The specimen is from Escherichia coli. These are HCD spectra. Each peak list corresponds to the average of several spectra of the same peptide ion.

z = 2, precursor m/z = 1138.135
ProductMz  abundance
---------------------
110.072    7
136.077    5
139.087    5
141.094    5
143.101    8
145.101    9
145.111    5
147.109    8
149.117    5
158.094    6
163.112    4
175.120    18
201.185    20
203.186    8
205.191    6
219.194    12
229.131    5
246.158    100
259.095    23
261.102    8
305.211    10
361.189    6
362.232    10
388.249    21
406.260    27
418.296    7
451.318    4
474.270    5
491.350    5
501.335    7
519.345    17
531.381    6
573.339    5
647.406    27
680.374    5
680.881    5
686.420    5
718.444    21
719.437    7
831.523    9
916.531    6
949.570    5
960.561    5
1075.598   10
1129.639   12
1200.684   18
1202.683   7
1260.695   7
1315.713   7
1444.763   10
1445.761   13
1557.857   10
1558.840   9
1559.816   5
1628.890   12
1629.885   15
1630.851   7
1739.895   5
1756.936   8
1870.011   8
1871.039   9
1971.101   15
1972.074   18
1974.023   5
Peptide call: [iTRAQ8plex]-TLQAIEDANVVMLVIDAR
ID confidence: high
Modified residues: an iTRAQ 8-plex tag on the N-terminus; Monoisotopic mass: 2274.2560 Da; Backbone bonds with an ion: 16 of 17; Protein match: GTPase Der (der, P0A6P5); Residues: 278-295; Order taken from the database: V11-M12
Fragment assignments:
* 158.094 = y1-17
* 175.120 = y1
* 229.131 = y2-17
* 246.158 = y2
* 305.211 = tag ion
* 361.189 = y3
* 406.260 = b1
* 474.270 = y4
* 491.350 = a2
* 501.335 = b2-18
* 519.345 = b2
* 573.339 = y5
* 647.406 = b3
* 686.420 = y6
* 718.444 = b4
* 719.437 = b4 M+1
* 831.523 = b5
* 916.531 = y8
* 960.561 = b6
* 1075.598 = b7
* 1129.639 = y10
* 1200.684 = y11
* 1260.695 = b9
* 1315.713 = y12
* 1444.763 = y13
* 1445.761 = y13 M+1
* 1557.857 = y14
* 1558.840 = y14 M+1
* 1628.890 = y15
* 1629.885 = y15 M+1
* 1739.895 = y16-17
* 1756.936 = y16
* 1870.011 = y17
* 1871.039 = y17 M+1